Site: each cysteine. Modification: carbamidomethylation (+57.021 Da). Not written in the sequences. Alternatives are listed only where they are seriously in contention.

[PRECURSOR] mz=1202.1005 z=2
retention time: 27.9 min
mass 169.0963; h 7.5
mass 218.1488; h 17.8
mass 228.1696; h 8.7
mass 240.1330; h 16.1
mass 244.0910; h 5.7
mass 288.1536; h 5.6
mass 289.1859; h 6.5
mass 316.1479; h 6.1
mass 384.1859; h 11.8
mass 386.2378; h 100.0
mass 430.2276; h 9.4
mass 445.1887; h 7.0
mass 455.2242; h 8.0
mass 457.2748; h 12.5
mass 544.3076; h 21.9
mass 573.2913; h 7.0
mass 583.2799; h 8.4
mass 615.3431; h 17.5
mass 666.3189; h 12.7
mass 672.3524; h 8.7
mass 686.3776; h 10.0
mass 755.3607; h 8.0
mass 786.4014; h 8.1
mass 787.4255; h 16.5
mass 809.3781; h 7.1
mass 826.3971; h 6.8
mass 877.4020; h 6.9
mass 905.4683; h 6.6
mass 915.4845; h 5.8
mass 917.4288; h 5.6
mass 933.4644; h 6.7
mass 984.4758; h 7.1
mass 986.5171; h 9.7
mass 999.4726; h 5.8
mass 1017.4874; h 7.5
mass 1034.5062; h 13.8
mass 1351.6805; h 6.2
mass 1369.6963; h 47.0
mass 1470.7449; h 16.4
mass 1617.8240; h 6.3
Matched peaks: 218.15 = y2, 289.19 = y3, 386.24 = y4, 457.27 = y5, 544.31 = y6, 615.34 = y7, 686.38 = y8, 787.43 = y9, 915.48 = y10, 986.52 = y11, 1369.70 = y15, 1470.74 = y16, 1617.82 = y17, 228.17 = b2, 430.23 = b4, 672.35 = b6, 786.40 = b7, 933.46 = b8, 1034.51 = b9, 1351.68 = y15-H2O, 1017.49 = b9-NH3, 905.47 = a8, 169.10 = int(AP), 240.13 = int(APA), 244.09 = int(EN), 316.15 = int(SDI), 384.19 = int(PSAQ), 445.19 = int(SDIE), 455.22 = int(PSAQA), 583.28 = int(PSAQAQ)
Proposed peptide: VKSDIENFTPSAQAQTAASAPAAK (very strong)
Mods: none | Chemical formula: C103H167N29O37 | Monoisotopic mass: 2402.2078 Da | Error: -8.9 ppm | Bond coverage: 16 of 23 | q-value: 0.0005 | From protein: Dihydrolipoamide acetyltransferase component of pyruvate dehydrogenase complex (Fjoh_1552, A5FJN7) | Measured neutral mass: 2402.186 Da

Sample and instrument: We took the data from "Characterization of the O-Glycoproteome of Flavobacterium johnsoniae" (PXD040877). Sample species: Flavobacterium johnsoniae UW101. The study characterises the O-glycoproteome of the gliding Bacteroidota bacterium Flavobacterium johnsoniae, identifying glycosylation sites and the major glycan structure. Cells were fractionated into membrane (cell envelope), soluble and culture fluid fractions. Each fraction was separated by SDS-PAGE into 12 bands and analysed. Conditions of this sample: strain: UW101; material: soluble fraction; extract: SDS-PAGE gel bands, trypsin digest. Proteolysis: trypsin. Mass spectrometer: Orbitrap Fusion Lumos.